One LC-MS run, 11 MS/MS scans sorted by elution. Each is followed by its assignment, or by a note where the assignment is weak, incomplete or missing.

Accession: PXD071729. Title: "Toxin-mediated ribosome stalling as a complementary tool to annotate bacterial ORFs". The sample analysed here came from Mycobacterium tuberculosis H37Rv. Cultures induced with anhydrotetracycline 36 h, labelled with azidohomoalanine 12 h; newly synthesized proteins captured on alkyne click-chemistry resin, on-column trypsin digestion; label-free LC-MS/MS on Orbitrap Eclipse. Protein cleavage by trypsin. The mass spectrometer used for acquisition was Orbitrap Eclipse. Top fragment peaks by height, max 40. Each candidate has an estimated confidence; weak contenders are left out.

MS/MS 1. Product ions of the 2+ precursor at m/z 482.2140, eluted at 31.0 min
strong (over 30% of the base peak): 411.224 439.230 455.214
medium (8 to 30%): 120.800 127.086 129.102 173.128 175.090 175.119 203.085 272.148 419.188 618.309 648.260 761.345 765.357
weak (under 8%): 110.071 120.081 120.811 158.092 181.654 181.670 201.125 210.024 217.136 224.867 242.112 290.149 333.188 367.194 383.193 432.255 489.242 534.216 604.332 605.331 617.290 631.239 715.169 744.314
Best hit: AMINDEDR (very high, 99%)
Interpreted peaks: {"648.26": "y5", "761.35": "y6", "175.12": "y1", "175.09": "a2", "419.19": "y3", "203.09": "b2", "290.15": "y2", "744.31": "y6-NH3", "631.24": "y5-NH3", "534.22": "y4", "158.09": "y1-NH3"}

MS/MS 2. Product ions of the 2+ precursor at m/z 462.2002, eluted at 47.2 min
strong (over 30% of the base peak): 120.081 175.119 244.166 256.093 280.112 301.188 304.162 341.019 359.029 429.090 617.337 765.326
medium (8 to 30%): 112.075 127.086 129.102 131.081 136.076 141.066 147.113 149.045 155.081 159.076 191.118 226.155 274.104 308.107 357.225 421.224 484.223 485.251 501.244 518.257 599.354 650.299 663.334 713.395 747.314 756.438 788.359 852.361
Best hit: ASDMW[+31.9898]GPK (high, 85%)
Interpreted peaks: {"301.19": "y3", "244.17": "y2", "256.09": "b3-H2O", "765.33": "y6", "131.08": "a2", "274.10": "b3", "852.36": "y7", "129.10": "y1-H2O", "650.30": "y5", "147.11": "y1", "226.16": "y2-H2O", "159.08": "b2", "501.24": "y4-H2O", "141.07": "b2-H2O", "747.31": "y6-H2O"}

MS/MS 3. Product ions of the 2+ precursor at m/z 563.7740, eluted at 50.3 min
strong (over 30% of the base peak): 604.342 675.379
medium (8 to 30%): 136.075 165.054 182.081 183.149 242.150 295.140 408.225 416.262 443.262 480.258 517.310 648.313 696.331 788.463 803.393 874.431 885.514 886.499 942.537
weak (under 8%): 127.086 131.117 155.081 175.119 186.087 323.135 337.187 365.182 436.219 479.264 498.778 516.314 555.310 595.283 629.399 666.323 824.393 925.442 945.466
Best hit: KPEVYADAAY (moderate, 75%)
Interpreted peaks: {"182.08": "y1", "803.39": "b7", "874.43": "b8", "136.08": "immonium Y", "945.47": "b9", "337.19": "b3-H2O"}

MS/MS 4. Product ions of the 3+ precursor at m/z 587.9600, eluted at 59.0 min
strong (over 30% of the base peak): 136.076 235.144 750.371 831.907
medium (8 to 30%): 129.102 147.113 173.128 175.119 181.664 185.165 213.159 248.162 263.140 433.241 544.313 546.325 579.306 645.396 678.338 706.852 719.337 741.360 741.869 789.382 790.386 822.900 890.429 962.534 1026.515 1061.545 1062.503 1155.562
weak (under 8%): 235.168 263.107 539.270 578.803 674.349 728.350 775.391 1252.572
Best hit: VYSGTVESGSQVINATK plus a sodium ion in place of a proton (+21.982 Da), site not determined (high, 90%)
Interpreted peaks: {"750.37": "y15^2+", "235.14": "a2", "136.08": "immonium Y", "831.91": "y16^2+", "185.17": "int(VI-CO)", "706.85": "y14^2+", "546.33": "y5", "1155.56": "y11", "263.14": "b2", "741.87": "y15-NH3^2+", "822.90": "y16-H2O^2+", "147.11": "y1", "248.16": "y2", "741.36": "y15-H2O^2+", "433.24": "y4", "129.10": "y1-H2O", "213.16": "int(VI)", "678.34": "y13^2+", "645.40": "y6"}

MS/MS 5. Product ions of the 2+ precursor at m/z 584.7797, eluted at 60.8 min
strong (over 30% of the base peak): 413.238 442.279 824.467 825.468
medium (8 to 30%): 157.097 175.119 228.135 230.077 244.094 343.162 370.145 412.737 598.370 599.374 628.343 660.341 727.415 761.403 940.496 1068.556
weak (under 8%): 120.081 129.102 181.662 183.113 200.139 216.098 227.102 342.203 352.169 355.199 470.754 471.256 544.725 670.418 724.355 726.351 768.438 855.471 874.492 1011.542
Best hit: NDLTTAVM[+15.9949]MR at M+1 (very low, 25%); or NDLTTAVMM[+15.9949]R at M+1 (very low, 25%)
Same sequence; the site is what is uncertain.
Interpreted peaks under the best match: {"343.16": "b3", "761.40": "y7-CH4SO", "230.08": "b2", "175.12": "y1", "724.36": "y6"}

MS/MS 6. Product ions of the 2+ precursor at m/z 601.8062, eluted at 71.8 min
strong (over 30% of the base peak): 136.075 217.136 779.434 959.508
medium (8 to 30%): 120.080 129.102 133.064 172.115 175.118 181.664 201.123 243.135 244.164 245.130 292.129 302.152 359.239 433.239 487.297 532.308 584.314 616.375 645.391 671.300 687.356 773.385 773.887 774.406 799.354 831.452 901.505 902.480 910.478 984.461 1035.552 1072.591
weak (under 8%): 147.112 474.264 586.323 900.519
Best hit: AGYMYGTVLAR at M+1 (very high, 99%)
Interpreted peaks: {"136.08": "immonium Y", "779.43": "y7", "616.38": "y6", "175.12": "y1", "910.48": "y8", "292.13": "b3", "359.24": "y3"}

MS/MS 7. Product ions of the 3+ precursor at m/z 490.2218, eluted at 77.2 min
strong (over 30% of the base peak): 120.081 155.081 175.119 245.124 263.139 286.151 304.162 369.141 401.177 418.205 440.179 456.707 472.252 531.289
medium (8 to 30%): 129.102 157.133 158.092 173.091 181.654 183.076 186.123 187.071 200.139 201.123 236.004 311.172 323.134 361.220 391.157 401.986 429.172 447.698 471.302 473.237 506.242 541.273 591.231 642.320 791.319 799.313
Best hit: EAADAVLDEINER with an aluminium ion in place of three protons (+23.958 Da); the site is not settled (high, 90%)
Interpreted peaks: {"175.12": "y1", "418.21": "y3", "369.14": "b4-H2O", "531.29": "y4", "286.15": "y2-H2O", "456.71": "y7^2+", "440.18": "b5-H2O", "401.18": "y3-NH3", "304.16": "y2", "447.70": "y7-H2O^2+", "799.31": "y6", "642.32": "y5-H2O", "187.07": "int(AD)", "173.09": "a2", "506.24": "y8^2+", "391.16": "y6-H2O^2+", "158.09": "y1-NH3", "183.08": "b2-H2O", "791.32": "b8-H2O"}

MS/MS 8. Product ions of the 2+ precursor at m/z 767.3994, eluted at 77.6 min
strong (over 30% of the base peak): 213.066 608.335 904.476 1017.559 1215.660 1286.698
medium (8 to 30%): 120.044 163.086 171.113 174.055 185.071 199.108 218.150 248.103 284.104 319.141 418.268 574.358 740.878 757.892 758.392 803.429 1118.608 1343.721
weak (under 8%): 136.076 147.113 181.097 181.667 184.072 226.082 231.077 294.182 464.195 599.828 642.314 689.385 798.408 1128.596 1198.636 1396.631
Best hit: W[+3.9949]GAPTITNDGVSIAK (high, 90%)
Interpreted peaks: {"904.48": "y9", "1215.66": "y12", "1286.70": "y13", "608.34": "y12^2+", "1017.56": "y10", "319.14": "b3", "1118.61": "y11", "574.36": "y6", "248.10": "b2", "803.43": "y8", "1343.72": "y14", "418.27": "y4", "163.09": "a1", "218.15": "y2", "199.11": "int(PT)", "758.39": "precursor-H2O^2+", "171.11": "int(PT-CO)", "181.10": "int(PT-H2O)", "689.39": "y7", "642.31": "int(PTITND)", "147.11": "y1", "1198.64": "y12-NH3"}

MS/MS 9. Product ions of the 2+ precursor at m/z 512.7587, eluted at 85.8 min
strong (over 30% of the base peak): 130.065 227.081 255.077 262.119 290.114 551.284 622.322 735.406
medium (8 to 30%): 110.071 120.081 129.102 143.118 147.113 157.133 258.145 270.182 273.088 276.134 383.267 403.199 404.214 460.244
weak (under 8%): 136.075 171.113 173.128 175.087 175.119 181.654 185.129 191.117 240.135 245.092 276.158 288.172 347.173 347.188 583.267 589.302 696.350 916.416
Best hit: SW[+15.9949]LAFGAEK (moderate, 75%)
Interpreted peaks: {"735.41": "y7", "622.32": "y6", "290.11": "b2", "262.12": "a2", "551.28": "y5", "404.21": "y4", "120.08": "immonium F", "157.13": "int(LA-CO)", "258.15": "y2-H2O", "460.24": "y8-H2O^2+", "403.20": "b3", "129.10": "y1-H2O", "147.11": "y1", "276.13": "int(AFG)", "185.13": "int(LA)", "276.16": "y2", "347.17": "int(AFGA)"}

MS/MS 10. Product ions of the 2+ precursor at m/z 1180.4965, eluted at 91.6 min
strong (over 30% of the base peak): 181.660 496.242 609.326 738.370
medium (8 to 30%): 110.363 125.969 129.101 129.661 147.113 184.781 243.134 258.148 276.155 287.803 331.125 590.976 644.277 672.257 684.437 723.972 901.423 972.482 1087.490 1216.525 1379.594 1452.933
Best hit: MTNDNLEYYEDAYEIGYEK (very high, 99%)
Interpreted peaks: {"496.24": "y4", "609.33": "y5", "738.37": "y6", "1216.53": "y10", "901.42": "y7", "1379.59": "y11", "672.26": "b6-NH3", "258.15": "y2-H2O", "276.16": "y2", "1087.49": "y9", "972.48": "y8", "331.13": "int(TND)", "147.11": "y1", "243.13": "int(LE)", "129.10": "y1-H2O"}

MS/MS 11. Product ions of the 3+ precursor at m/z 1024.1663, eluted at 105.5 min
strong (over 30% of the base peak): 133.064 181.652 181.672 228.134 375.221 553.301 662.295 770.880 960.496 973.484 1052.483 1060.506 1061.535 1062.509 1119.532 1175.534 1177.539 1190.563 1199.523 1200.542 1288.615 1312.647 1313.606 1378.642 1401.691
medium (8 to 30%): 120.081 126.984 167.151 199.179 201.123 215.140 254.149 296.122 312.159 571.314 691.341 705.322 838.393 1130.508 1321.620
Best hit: LIDGQDHSADFINLELIDSPTLPTC[+57.0215]ER at M+1 (high, 90%)
Interpreted peaks: {"973.48": "y8", "662.30": "y5", "1175.53": "y10", "1060.51": "y9", "1401.69": "y12", "1288.62": "y11", "1199.52": "b11", "1052.48": "b10", "705.32": "b13-NH3^2+", "120.08": "immonium F", "199.18": "a2"}